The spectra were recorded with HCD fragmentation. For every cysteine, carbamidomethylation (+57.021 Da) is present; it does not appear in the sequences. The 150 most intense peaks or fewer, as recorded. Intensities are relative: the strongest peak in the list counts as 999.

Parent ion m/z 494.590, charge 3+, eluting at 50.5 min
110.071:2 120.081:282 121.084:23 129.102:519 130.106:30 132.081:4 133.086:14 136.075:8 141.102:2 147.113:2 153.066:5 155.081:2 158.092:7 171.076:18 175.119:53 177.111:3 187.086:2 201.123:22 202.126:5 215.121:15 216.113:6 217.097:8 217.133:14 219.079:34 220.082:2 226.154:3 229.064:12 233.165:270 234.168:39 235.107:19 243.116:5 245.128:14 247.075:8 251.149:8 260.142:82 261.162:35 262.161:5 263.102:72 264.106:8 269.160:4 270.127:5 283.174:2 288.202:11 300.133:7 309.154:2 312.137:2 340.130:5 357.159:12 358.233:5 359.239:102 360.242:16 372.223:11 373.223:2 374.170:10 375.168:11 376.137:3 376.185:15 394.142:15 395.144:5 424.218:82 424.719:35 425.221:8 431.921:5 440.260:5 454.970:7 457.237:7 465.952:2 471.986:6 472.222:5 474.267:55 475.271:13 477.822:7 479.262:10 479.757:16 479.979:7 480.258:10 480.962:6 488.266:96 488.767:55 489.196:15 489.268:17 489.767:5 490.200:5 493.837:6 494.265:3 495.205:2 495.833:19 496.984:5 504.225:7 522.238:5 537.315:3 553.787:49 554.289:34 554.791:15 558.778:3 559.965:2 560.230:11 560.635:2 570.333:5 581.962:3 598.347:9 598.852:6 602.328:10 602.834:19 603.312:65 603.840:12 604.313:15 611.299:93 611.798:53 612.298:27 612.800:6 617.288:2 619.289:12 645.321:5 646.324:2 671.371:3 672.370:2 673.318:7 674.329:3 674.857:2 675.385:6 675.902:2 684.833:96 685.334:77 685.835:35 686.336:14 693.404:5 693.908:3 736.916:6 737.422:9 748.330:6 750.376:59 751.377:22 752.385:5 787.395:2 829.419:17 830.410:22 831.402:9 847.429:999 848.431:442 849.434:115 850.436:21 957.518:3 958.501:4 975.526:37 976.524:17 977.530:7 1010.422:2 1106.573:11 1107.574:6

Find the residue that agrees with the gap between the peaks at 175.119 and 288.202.
The interval measures 113.083 and matches leucine or isoleucine (L/I), residue mass 113.084.

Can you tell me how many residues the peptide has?
Length: 12 residues.

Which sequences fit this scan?
LFDMKPFEDALR
Estimated probability: 90%
Other contenders: none

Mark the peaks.
120.081 [F immonium] | 121.084 [F immonium M+1] | 158.092 [y1-NH3] | 175.119 [y1] | 217.133 [int PF-CO] | 219.079 [int DM-CO] | 220.082 [int DM-CO M+1] | 226.154 [int KP] | 233.165 [a2] | 234.168 [a2 M+1] | 235.107 [int FD-CO] | 245.128 [int PF] | 247.075 [int DM] | 260.142 [int MK] | 261.162 [b2] | 263.102 [int FD] | 264.106 [int FD M+1] | 288.202 [y2] | 359.239 [y3] | 360.242 [y3 M+1] | 373.223 [int KPF] | 374.170 [int PFE] | 375.168 [int DMK] | 376.185 [b3] | 394.142 [int FDM] | 395.144 [int FDM M+1] | 424.218 [y7^2] | 424.719 [y7^2 M+1] | 425.221 [y7^2 M+2] | 457.237 [y4-NH3] | 472.222 [int DMKP] | 474.267 [y4] | 475.271 [y4 M+1] | 479.262 [y8-H2O^2] | 479.757 [y8-NH3^2] | 480.258 [y8-NH3^2 M+1] | 488.266 [y8^2] | 488.767 [y8^2 M+1] | 489.196 [int PFED] | 489.268 [y8^2 M+2] | 489.767 [y8^2 M+3] | 490.200 [int PFED M+1] | 522.238 [int FDMK] | 553.787 [y9^2] | 554.289 [y9^2 M+1] | 554.791 [y9^2 M+2] | 560.230 [int PFEDA] | 603.312 [y5] | 604.313 [y5 M+1] | 611.299 [y10^2] | 611.798 [y10^2 M+1] | 612.298 [y10^2 M+2] | 612.800 [y10^2 M+3] | 673.318 [int PFEDAL] | 684.833 [y11^2] | 685.334 [y11^2 M+1] | 685.835 [y11^2 M+2] | 686.336 [y11^2 M+3] | 750.376 [y6] | 751.377 [y6 M+1] | 752.385 [y6 M+2] | 829.419 [y7-H2O] | 830.410 [y7-NH3] | 847.429 [y7] | 848.431 [y7 M+1] | 849.434 [y7 M+2] | 850.436 [y7 M+3] | 957.518 [y8-H2O] | 958.501 [y8-NH3] | 975.526 [y8] | 976.524 [y8 M+1] | 977.530 [y8 M+2] | 1106.573 [y9] | 1107.574 [y9 M+1]

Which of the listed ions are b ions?
b2 and b3.

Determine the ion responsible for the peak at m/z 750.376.
You are looking at y6 at m/z 750.376, which corresponds to the last 6 residues (FEDALR), charge 1+.